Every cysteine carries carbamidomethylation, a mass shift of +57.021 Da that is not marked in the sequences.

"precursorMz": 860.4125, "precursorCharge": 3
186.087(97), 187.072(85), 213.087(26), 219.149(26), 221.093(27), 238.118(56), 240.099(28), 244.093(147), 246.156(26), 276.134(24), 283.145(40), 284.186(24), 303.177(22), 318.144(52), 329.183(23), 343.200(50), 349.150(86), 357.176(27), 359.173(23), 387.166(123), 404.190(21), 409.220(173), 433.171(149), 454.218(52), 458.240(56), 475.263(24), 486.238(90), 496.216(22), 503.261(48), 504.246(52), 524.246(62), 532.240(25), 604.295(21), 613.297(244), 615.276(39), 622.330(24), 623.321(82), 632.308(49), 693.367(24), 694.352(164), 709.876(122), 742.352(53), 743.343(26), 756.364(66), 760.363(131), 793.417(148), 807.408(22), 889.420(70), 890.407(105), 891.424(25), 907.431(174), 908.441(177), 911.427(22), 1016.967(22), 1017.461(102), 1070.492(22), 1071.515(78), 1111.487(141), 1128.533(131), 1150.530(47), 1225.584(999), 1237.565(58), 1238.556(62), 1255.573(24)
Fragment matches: 1225.584: y11 | 613.297: y11++ | 908.441: y8 | 907.431: b7 | 409.220: y3 | 694.352: y6 | 433.171: internal PGYD | 793.417: y7 | 760.363: b6 | 1128.533: y10 | 387.166: b3-NH3 | 890.407: b7-NH3 | 186.087: internal GQ | 486.238: b4-NH3 | 349.150: internal YGQ | 623.321: y5 | 1071.515: y9 | 889.420: b7-H2O | 524.246: y4 | 1238.556: b10-NH3 | 1237.565: b10-H2O | 742.352: b6-H2O | 318.144: internal PGY | 504.246: internal QFVE | 632.308: b5 | 503.261: b4 | 615.276: b5-NH3 | 240.099: b2-NH3 | 357.176: internal VEQ | 221.093: internal YG | 743.343: b6-NH3 | 532.240: internal PGYDV | 891.424: y8-NH3 | 475.263: a4 | 1255.573: b10 | 276.134: internal QF | 496.216: internal QFYG | 1070.492: b8 | 604.295: y11-H2O++ | 404.190: b3
Suggested sequence: QQFVEQFYGQVPGYDVAVDFSR
Match probability: 0.99
Precursor error: +1.1 ppm | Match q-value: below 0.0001 | Source protein: General secretion pathway protein D (gspD, Q1D9E0) | Residues: 726-747 | Neutral mass: 2578.216 Da

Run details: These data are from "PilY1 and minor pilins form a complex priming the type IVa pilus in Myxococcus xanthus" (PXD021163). The sample was prepared from Myxococcus xanthus DK 1622. Cells lysed in 2% SLS at 95 °C, reduced (TCEP), alkylated (iodoacetamide), acetone precipitated, trypsin digested, C18 desalted; nanoLC C18 120 min gradient on Q Exactive Plus, data-dependent MS/MS, label-free quantification (iBAQ). Recorded for this sample: strain: DK1622 derivative. Digested with trypsin.